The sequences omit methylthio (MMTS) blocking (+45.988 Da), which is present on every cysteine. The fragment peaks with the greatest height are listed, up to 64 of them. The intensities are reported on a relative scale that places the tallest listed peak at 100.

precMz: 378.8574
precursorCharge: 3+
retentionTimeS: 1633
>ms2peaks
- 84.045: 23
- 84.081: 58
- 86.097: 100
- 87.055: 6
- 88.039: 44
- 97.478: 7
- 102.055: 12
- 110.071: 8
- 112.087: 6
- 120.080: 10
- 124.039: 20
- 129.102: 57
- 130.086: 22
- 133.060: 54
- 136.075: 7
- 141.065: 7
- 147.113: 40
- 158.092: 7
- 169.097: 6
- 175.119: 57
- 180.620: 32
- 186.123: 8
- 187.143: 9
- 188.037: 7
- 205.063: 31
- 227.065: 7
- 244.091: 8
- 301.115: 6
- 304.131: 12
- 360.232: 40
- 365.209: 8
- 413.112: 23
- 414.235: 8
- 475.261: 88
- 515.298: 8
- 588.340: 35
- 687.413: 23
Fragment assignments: imm Q-17 (84.045), imm K-17 (84.081), imm L/I (86.097), a1 (88.039), imm R-17 (112.087), y1-17 (158.092), y1 (175.119), y3^2+ (180.620), int GK (186.123), int GM(+15.99) (205.063), b2-17 (227.065), b2 (244.091), b3 (301.115), int GM(+15.99)V (304.131), y3 (360.232), int IN(+0.98)GK (414.235), y4 (475.261), y5 (588.340), y6 (687.413)
ID: DQGM(+15.99)VIN(+0.98)GKR (confidence 99%)
Monoisotopic mass: 1133.5499 Da
Precursor error: +0.4 ppm
Intensity explained: 66%
Cleavages seen: 7 of 9
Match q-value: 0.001
Protein: Protein transport protein SEC61 (SEC61, P32915)
Precursor neutral mass: 1133.550 Da
Stretches of unproven order: D1-Q2, G8-K9

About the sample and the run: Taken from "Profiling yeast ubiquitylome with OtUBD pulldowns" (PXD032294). The sample derives from Saccharomyces cerevisiae. Conditions of this sample: material: whole cell lysate, affinity pulldown eluate; medium: YPD; time: mid-exponential phase. The peptides result from digestion with trypsin. Data acquired on Q Exactive.